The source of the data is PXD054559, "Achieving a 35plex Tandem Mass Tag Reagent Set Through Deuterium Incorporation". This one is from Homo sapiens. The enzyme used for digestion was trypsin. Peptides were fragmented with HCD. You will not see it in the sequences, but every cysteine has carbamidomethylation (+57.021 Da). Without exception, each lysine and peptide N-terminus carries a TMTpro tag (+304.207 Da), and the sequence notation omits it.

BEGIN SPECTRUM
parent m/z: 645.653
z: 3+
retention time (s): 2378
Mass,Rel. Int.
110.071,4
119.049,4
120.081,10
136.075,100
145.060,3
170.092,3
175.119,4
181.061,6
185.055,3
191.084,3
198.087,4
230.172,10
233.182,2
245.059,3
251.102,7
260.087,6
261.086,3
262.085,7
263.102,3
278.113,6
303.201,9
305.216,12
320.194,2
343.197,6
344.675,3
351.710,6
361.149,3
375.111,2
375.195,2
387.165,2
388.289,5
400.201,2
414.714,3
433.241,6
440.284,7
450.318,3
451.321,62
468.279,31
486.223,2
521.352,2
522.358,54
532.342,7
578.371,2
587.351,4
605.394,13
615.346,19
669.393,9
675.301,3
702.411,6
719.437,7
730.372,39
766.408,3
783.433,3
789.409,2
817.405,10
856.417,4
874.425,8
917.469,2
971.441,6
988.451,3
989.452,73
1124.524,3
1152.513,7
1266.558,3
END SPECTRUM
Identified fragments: 120.081 is immonium F, 136.075 is immonium Y, 145.060 is int. SG, 260.087 is int. DSG, 262.085 is int. NM(+15.99), 263.102 is int. FD, 278.113 is int. YN, 305.216 is tag ion, 375.111 is int. DSGD, 440.284 is a1, 451.321 is y1, 468.279 is b1, 522.358 is y2, 587.351 is a2, 605.394 is y3-CH4SO, 615.346 is b2, 669.393 is y3, 719.437 is y4-CH4SO, 730.372 is b3, 766.408 is y4-NH3, 783.433 is y4, 789.409 is a4, 817.405 is b4, 856.417 is b5-H2O, 874.425 is b5, 971.441 is b6-H2O, 989.452 is b6, 1124.524 is a7, 1152.513 is b7, 1266.558 is b8
Call: YFDSGDYNM(+15.99)AK
Posterior probability: 99%
Molecular formula: C74[13C]14H129N15[15N]4O27S